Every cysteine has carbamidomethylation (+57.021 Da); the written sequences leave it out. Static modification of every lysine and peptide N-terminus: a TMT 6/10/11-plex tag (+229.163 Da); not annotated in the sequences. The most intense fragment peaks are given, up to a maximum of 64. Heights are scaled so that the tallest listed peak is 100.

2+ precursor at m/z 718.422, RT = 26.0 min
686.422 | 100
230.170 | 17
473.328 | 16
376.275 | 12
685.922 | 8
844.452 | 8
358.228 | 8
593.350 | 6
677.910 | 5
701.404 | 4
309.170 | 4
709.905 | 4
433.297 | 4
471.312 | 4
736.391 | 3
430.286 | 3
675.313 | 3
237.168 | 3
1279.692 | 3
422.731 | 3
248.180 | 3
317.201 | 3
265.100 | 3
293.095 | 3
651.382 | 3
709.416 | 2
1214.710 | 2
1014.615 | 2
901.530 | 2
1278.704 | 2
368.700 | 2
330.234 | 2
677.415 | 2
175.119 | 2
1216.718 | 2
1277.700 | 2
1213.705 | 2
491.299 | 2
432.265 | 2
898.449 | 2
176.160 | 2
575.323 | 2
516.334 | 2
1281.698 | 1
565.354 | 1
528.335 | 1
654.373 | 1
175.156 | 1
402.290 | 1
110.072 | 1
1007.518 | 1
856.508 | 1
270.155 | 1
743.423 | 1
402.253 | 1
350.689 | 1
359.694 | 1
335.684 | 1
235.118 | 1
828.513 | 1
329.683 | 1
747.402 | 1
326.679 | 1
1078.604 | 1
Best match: QLGTNLM[Oxidation]GK (0.90)
Explained intensity: 56%
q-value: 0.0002
Source protein: DNA-directed RNA polymerase subunit beta (rpoB, A0ABX6NLD5)
Residues: 983-991
Species: Oceanidesulfovibrio marinus
Order not shown by the fragments: T4-N5
Fragment ions:
mz,ion
376.275,y1
433.297,y2
1078.604,y8
358.228,b1
471.312,b2
528.335,b3
743.423,b5
856.508,b6
516.334,y3-CH4SO
901.530,y7-CH4SO
1014.615,y8-CH4SO
330.234,a1
828.513,a6
686.422,precursor-CH4SO^2
709.416,precursor-H2O^2
709.905,precursor-NH3^2
230.170,whole tag

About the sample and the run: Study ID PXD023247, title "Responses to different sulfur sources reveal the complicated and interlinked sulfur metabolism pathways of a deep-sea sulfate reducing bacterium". Source organism: Oceanidesulfovibrio marinus. The sample: run type: fraction series; strain: CS1; material: cells. Proteolysis: trypsin. The measurements used Q Exactive Plus as the mass spectrometer and HCD for fragmentation.